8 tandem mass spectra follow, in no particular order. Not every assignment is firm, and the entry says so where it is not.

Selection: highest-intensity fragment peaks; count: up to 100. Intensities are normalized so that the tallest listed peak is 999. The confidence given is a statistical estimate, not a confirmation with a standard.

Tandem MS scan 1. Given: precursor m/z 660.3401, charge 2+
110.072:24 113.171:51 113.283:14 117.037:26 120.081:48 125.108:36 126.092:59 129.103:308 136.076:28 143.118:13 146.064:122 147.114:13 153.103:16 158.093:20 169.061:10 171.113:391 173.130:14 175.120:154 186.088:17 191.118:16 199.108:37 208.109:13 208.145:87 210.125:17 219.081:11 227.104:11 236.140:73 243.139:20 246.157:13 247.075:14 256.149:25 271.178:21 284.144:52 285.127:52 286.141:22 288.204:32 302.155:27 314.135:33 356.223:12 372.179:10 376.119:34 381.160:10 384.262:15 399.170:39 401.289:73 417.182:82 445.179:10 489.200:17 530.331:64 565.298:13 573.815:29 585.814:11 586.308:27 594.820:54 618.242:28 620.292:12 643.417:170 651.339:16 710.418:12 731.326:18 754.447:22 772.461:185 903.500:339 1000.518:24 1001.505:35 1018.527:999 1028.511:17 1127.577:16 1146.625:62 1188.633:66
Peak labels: 175.120 -> y1; 288.204 -> y2; 401.289 -> y3; 530.331 -> y4; 643.417 -> y5; 772.461 -> y6; 903.500 -> y7; 1018.527 -> y8; 1146.625 -> y9; 573.815 -> y9++; 302.155 -> b2; 417.182 -> b3; 158.093 -> y1-NH3; 271.178 -> y2-NH3; 384.262 -> y3-NH3; 754.447 -> y6-H2O; 1000.518 -> y8-H2O; 1001.505 -> y8-NH3; 565.298 -> y9-NH3++; 284.144 -> b2-H2O; 285.127 -> b2-NH3; 399.170 -> b3-H2O; 146.064 -> a1; 651.339 -> precursor-H2O++; 219.081 -> internal DM-CO; 247.075 -> internal DM; 372.179 -> internal ELE; 376.119 -> internal DME; 489.200 -> internal DMEL
Candidates: {"[Acetyl]-MKDMELELLR": "fairly confident"}
Mods: acetylation on the N-terminus | Chemical formula: C56H98N14O18S2 | Theoretical neutral mass: 1318.6625 Da | Bonds covered: 9 of 9 | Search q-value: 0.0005 | From protein: Laminin subunit beta-3 (LAMB3, Q13751) | Position in protein: 1126-1135 | Observed mass: 1318.666 Da

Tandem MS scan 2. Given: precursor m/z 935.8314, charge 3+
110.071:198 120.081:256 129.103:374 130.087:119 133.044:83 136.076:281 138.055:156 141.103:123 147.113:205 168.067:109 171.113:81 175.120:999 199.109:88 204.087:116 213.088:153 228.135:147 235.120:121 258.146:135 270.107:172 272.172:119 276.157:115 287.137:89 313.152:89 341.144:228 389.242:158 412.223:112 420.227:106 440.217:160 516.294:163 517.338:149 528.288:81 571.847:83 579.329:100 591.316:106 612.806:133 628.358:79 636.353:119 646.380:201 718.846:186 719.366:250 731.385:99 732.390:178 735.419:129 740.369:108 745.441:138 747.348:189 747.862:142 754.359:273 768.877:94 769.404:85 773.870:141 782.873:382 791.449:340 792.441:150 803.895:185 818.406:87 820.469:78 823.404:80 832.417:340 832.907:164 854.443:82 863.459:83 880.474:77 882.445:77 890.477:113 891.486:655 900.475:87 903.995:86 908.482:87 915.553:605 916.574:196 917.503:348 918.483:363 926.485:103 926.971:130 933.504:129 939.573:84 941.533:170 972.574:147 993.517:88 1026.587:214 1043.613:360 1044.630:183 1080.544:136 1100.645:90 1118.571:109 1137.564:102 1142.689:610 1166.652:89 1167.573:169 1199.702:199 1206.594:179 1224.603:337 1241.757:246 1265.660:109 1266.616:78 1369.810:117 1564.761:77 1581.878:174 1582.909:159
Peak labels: -
Candidates: no confident match
Observed mass: 2804.472 Da

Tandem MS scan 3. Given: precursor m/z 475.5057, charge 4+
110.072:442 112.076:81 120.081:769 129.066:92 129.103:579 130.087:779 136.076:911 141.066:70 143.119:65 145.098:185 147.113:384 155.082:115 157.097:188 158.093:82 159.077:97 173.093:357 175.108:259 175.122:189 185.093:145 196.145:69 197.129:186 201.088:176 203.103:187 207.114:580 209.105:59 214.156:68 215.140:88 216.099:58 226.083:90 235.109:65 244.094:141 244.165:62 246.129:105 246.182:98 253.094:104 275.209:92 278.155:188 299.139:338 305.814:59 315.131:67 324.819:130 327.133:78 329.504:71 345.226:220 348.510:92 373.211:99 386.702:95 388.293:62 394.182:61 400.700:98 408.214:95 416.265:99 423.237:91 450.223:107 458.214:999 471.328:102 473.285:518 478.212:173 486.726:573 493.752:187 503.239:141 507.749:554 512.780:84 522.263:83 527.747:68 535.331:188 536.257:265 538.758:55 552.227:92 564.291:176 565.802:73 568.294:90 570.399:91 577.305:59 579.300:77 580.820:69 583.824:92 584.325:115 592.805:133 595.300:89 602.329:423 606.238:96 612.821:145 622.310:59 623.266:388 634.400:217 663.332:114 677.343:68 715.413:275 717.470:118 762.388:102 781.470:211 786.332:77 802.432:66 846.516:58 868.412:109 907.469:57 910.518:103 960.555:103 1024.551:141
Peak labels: 175.122 -> y1; 345.226 -> y3; 416.265 -> y4; 473.285 -> y5; 602.329 -> y6; 715.413 -> y7; 408.214 -> b4; 663.332 -> b7; 486.726 -> b9++; 324.819 -> b9+++; 536.257 -> b10++; 592.805 -> b11++; 158.093 -> y1-NH3; 584.325 -> y6-H2O; 478.212 -> b9-NH3++; 527.747 -> b10-NH3++; 315.131 -> internal EGAG; 110.072 -> imm. H
Candidates: {"GGRHPSAH[Carbamidomethyl]DVILEGAGLR": "tentative", "GGRHPSAHD[Carbamidomethyl]VILEGAGLR": "doubtful"}
The fragments leave the site open.
Observed mass: 1897.994 Da

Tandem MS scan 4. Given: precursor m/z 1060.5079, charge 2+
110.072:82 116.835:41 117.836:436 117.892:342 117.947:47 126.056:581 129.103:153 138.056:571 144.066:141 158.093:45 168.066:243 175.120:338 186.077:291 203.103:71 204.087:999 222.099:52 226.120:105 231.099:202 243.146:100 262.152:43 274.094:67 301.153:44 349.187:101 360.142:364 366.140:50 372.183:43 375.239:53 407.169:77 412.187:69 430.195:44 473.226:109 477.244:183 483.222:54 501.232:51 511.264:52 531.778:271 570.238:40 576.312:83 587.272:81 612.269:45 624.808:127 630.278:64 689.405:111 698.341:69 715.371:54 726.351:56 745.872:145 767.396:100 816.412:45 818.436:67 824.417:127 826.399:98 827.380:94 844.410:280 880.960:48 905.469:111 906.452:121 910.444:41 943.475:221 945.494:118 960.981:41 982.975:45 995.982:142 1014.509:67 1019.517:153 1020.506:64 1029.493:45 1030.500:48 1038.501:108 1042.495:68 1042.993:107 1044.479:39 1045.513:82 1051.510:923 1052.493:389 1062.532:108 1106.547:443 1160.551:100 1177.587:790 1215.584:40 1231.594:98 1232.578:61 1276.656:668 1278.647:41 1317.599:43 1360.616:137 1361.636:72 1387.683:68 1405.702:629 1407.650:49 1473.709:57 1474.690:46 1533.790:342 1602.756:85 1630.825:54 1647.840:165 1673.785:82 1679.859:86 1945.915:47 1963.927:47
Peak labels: 175.120 -> y1; 375.239 -> y3; 906.452 -> y7; 1062.532 -> y8; 1177.587 -> y9; 624.808 -> y10++; 745.872 -> y12++; 995.982 -> y17++; 430.195 -> b4; 501.232 -> b5; 630.278 -> b6; 1945.915 -> b17; 158.093 -> y1-NH3; 511.264 -> y4-NH3; 1045.513 -> y8-NH3; 1160.551 -> y9-NH3; 1231.594 -> y10-NH3; 1360.616 -> y11-NH3; 1473.709 -> y12-NH3; 1602.756 -> y13-NH3; 1673.785 -> y14-NH3; 412.187 -> b4-H2O; 483.222 -> b5-H2O; 612.269 -> b6-H2O; 1051.510 -> precursor-H2O++; 301.153 -> internal ATQ; 110.072 -> imm. H
Candidates: {"EATQAEIEADRSYQH[Oxidation]SLR": "leaning"}
Observed mass: 2119.001 Da

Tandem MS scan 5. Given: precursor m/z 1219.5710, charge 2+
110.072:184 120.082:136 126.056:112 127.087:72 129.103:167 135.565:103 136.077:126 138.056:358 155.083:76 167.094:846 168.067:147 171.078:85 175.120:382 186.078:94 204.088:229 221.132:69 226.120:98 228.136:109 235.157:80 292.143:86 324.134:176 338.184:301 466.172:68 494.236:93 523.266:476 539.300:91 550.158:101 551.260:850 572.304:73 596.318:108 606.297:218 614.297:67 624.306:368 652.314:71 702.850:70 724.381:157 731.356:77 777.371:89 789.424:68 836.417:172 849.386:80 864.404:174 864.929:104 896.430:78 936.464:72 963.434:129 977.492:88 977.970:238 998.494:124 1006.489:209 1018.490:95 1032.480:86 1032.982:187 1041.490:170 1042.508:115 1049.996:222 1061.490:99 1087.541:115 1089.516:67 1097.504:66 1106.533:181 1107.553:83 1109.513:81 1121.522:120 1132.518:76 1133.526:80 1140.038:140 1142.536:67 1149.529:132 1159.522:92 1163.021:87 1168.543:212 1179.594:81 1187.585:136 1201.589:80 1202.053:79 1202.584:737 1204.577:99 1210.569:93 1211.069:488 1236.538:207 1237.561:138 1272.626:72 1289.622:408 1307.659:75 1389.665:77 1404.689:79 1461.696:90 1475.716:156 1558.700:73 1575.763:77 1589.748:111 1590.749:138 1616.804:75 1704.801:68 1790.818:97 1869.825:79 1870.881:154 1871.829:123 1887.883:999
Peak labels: 175.120 -> y1; 338.184 -> y2; 614.297 -> y4; 777.371 -> y5; 864.404 -> y6; 977.492 -> y7; 1202.584 -> y9; 1289.622 -> y10; 1475.716 -> y11; 1589.748 -> y12; 1790.818 -> y14; 1887.883 -> y15; 1041.490 -> y16++; 1163.021 -> y18++; 228.136 -> b2; 551.260 -> b4; 849.386 -> b7; 963.434 -> b8; 1149.529 -> b9; 1236.538 -> b10; 1132.518 -> b18++; 1087.541 -> y8-H2O; 1869.825 -> y15-H2O; 1870.881 -> y15-NH3; 1032.480 -> y16-H2O++; 1032.982 -> y16-NH3++; 1097.504 -> y17-NH3++; 523.266 -> a4; 1121.522 -> a9; 1210.569 -> precursor-H2O++; 1211.069 -> precursor-NH3++; 226.120 -> internal PQ; 292.143 -> internal H[Carbamidomethyl]P; 324.134 -> internal EH[Carbamidomethyl]; 110.072 -> imm. H; 120.082 -> imm. F; 136.077 -> imm. Y; 1590.749 -> y12 13C
Candidates: {"LNEH[Carbamidomethyl]PSNNWSPQLSYFEYR": "leaning"}
Observed mass: 2437.127 Da

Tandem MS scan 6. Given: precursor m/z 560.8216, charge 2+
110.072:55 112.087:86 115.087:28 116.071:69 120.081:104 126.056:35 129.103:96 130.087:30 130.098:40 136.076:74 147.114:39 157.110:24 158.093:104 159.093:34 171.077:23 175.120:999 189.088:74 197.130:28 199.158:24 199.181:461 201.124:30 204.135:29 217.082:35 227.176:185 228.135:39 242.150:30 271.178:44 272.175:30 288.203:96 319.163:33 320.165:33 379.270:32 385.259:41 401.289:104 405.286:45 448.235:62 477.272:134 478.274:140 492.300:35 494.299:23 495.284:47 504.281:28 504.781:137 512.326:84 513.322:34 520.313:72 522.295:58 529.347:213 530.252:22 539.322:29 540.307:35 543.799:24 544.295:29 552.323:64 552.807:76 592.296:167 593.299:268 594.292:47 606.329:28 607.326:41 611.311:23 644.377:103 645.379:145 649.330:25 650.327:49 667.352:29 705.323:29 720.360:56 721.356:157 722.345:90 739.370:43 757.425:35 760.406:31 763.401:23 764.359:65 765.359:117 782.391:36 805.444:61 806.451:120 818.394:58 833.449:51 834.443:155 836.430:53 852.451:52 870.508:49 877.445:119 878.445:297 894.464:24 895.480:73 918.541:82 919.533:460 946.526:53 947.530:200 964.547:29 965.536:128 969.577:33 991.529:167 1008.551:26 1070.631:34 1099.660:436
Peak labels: 175.120 -> y1; 288.203 -> y2; 401.289 -> y3; 529.347 -> y4; 644.377 -> y5; 894.464 -> y7; 504.281 -> y8++; 227.176 -> b2; 477.272 -> b4; 592.296 -> b5; 720.360 -> b6; 833.449 -> b7; 946.526 -> b8; 157.110 -> y1-H2O; 158.093 -> y1-NH3; 271.178 -> y2-NH3; 512.326 -> y4-NH3; 764.359 -> y6-NH3; 877.445 -> y7-NH3; 199.181 -> a2; 805.444 -> a7; 112.087 -> imm. R-NH3
Candidates: {"LLIDDQLLR with a sodium ion in place of a proton (+21.982 Da); the site is not settled": "fairly confident"}
From protein: Laminin subunit alpha-3 (LAMA3, Q16787) | Position in protein: 2862-2870 | Observed mass: 1119.629 Da

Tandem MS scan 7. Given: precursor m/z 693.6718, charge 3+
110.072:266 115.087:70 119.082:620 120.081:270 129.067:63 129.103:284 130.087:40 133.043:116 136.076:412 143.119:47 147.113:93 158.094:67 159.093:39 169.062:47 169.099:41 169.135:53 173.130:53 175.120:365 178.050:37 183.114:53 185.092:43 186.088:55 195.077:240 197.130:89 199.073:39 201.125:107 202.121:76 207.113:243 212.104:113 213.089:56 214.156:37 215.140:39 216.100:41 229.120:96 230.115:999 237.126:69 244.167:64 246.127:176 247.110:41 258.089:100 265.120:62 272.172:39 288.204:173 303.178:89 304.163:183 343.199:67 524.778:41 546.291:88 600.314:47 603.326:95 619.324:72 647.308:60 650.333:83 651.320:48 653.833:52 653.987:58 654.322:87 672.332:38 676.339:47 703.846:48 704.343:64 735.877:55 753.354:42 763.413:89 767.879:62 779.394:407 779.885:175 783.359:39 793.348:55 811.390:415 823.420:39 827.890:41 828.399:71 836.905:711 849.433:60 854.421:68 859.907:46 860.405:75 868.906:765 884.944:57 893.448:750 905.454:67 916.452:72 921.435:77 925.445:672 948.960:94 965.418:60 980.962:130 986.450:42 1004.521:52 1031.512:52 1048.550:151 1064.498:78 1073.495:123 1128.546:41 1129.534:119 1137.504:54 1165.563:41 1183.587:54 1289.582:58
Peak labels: 175.120 -> y1; 304.163 -> y2; 546.291 -> y4; 1137.504 -> y9; 647.308 -> y10++; 703.846 -> y11++; 767.879 -> y12++; 811.390 -> y13++; 868.906 -> y14++; 925.445 -> y15++; 230.115 -> b2; 343.199 -> b3; 158.094 -> y1-NH3; 1073.495 -> y9-CH4SO; 735.877 -> y12-CH4SO++; 779.394 -> y13-CH4SO++; 836.905 -> y14-CH4SO++; 859.907 -> y14-H2O++; 893.448 -> y15-CH4SO++; 916.452 -> y15-H2O++; 980.962 -> y16-NH3++; 212.104 -> b2-H2O; 213.089 -> b2-NH3; 202.121 -> a2; 704.343 -> y11++ 13C; 860.405 -> y14-H2O++ 13C
Candidates: {"TQIN[Deamidated]SQLRPMM[Oxidation]SELEER": "leaning", "TQIN[Deamidated]SQLRPM[Oxidation]MSELEER": "doubtful"}
The fragments leave the site open.
From protein: Laminin subunit gamma-2 (LAMC2, Q13753) | Position in protein: 1132-1148 | Observed mass: 2077.994 Da

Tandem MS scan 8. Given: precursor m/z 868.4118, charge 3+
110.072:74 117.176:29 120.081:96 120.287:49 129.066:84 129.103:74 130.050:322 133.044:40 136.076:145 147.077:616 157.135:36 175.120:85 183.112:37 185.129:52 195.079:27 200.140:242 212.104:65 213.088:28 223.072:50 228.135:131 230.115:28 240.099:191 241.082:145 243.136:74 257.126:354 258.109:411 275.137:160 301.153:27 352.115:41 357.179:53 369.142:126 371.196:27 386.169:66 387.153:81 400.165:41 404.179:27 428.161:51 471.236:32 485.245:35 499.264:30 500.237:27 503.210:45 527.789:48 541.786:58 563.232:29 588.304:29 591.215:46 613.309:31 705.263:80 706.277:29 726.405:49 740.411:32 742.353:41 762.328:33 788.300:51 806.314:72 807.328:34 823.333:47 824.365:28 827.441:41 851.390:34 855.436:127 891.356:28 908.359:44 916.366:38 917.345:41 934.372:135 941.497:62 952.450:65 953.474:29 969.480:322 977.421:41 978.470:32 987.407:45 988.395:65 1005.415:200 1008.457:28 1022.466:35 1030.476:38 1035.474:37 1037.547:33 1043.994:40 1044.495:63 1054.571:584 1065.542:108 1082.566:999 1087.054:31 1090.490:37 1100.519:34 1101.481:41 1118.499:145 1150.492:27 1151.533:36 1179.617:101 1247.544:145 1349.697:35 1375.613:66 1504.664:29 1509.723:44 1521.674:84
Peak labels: 147.077 -> y1; 275.137 -> y2; 404.179 -> y3; 588.304 -> y5; 1521.674 -> y13; 228.135 -> b2; 357.179 -> b3; 740.411 -> b6; 855.436 -> b7; 969.480 -> b8; 485.245 -> b8++; 1082.566 -> b9; 541.786 -> b9++; 1179.617 -> b10; 1349.697 -> b12; 1509.723 -> b13; 1043.994 -> b18++; 129.066 -> y1-H2O; 130.050 -> y1-NH3; 257.126 -> y2-H2O; 258.109 -> y2-NH3; 386.169 -> y3-H2O; 387.153 -> y3-NH3; 500.237 -> y4-NH3; 952.450 -> b8-NH3; 1065.542 -> b9-NH3; 1035.474 -> b18-NH3++; 200.140 -> a2; 827.441 -> a7; 1054.571 -> a9; 157.135 -> internal AL-CO; 185.129 -> internal AL; 212.104 -> internal TQ-H2O; 230.115 -> internal TQ; 243.136 -> internal LE; 301.153 -> internal TQA; 371.196 -> internal LEQ; 428.161 -> internal PP[Oxidation]GC[Carbamidomethyl]; 499.264 -> internal NIRD; 133.044 -> imm. C(cam); 136.076 -> imm. Y; 1044.495 -> b18++ 13C
Candidates: {"NLENIRDNLPP[Oxidation]GC[Carbamidomethyl]YNTQALEQQ": "leaning"}
Observed mass: 2602.214 Da

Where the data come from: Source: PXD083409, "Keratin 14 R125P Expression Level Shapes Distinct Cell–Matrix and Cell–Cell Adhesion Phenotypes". Sample origin: Homo sapiens. Proteolysis: trypsin. MS used: Q Exactive HF.